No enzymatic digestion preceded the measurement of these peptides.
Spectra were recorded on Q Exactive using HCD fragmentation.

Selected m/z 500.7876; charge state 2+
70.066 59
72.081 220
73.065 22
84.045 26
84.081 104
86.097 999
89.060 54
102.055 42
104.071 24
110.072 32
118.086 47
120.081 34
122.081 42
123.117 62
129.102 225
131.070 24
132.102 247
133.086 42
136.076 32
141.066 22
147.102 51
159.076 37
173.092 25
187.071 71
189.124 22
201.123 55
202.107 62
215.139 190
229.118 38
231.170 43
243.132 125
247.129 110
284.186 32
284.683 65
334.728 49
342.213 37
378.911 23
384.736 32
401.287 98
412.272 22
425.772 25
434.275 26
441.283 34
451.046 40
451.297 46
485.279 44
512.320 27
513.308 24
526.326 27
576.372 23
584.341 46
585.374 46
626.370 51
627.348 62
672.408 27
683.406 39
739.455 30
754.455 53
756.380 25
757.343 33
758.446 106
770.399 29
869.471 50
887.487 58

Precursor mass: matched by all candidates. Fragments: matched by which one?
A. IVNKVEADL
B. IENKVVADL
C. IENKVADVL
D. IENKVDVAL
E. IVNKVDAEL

B, that is, IENKVVADL.

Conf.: almost certain
Fragment assignments: 72.08 imm. V, 84.05 imm. E-18, 84.08 imm. K-17, 86.10 imm. L/I, 102.06 imm. E, 132.10 y1, 159.08 AD-28 internal, 187.07 AD internal, 215.14 a2, 229.12 y2-18, 243.13 b2, 247.13 y2, 342.21 b6^2, 441.28 NKVV internal, 485.28 b4, 584.34 b5, 683.41 b6, 754.46 b7, 758.45 y7, 869.47 b8, 887.49 y8